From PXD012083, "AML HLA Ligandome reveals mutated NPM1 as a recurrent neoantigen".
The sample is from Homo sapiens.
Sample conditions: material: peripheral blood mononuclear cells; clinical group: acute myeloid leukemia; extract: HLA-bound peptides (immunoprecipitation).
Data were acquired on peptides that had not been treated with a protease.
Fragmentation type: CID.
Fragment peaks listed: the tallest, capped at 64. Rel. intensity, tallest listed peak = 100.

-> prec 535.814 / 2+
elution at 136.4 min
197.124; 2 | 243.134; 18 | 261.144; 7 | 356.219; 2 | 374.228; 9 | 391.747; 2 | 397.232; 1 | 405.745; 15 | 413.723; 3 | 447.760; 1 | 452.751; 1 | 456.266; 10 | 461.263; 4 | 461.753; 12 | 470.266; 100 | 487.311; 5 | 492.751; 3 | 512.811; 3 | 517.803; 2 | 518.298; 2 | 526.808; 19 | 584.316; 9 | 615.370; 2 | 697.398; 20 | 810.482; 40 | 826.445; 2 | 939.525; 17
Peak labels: y2+ = 261.14 | y3+ = 374.23 | y4+ = 487.31 | y5+ = 615.37 | b5+ = 584.32 | b6+ = 697.40 | b7+ = 810.48 | b7++ = 405.75 | b8+ = 939.53 | b8++ = 470.27 | y2-H2O+ = 243.13 | y3-H2O+ = 356.22 | b7-NH3++ = 397.23 | b8-H2O++ = 461.26 | b8-NH3++ = 461.75 | precursor-H2O++ = 526.81
Candidate sequences: {"DRLAQILEL": 0.75, "EVRAQLLEL": 0.25}